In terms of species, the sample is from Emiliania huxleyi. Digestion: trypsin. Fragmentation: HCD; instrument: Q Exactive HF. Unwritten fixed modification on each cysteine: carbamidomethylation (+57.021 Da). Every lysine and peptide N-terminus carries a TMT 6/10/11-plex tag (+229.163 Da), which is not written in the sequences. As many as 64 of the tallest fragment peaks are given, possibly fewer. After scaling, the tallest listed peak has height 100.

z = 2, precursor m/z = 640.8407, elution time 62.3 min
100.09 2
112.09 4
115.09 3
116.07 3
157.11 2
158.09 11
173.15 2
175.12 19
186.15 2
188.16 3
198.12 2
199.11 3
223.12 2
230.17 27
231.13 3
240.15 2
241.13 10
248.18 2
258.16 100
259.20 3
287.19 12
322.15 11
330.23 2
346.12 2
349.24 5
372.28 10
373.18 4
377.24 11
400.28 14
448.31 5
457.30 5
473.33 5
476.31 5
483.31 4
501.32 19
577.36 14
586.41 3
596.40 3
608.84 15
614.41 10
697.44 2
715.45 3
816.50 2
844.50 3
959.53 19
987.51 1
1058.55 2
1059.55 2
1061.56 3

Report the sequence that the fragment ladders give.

A neutral mass of 1279.667 Da follows from the precursor at m/z 640.8407 with charge 2+.

From a start of one proton (1.007), the b ions read from the N-terminal end:
b1 287.19: +286.18 = G with the terminal +229.16
b2 400.28: +113.09 = L/I
b3 501.32: +101.04 = T
b4 614.41: +113.09 = L/I
b5 715.45: +101.04 = T
b6 844.50: +129.05 = E
b7 959.53: +115.03 = D
Subtract the last b ion from the whole peptide (MH+, less water): 303.13 = a gap (could be M(+15.99) + R, in either order)

That gives GLTLTED[gap 303.13]; these steps do not settle the rest. I and L are not distinguished.

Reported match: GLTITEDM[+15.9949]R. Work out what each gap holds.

303.13 = M[+15.9949]R (calculated 303.137)
Total: 1279.664 Da calculated, 1279.667 Da from the precursor.

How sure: 99%
Identified fragments: 175.12 (y1), 322.15 (y2), 287.19 (b1), 400.28 (b2), 501.32 (b3), 614.41 (b4), 715.45 (b5), 844.50 (b6), 959.53 (b7), 157.11 (y1-H2O), 158.09 (y1-NH3), 258.16 (y2-CH4SO), 373.18 (y3-CH4SO), 483.31 (b3-H2O), 596.40 (b4-H2O), 697.44 (b5-H2O), 259.20 (a1), 372.28 (a2), 473.33 (a3), 586.41 (a4), 816.50 (a6), 608.84 (precursor-CH4SO^2+), 346.12 (int. TED), 112.09 (R-NH3 immonium), 230.17 (cleaved tag)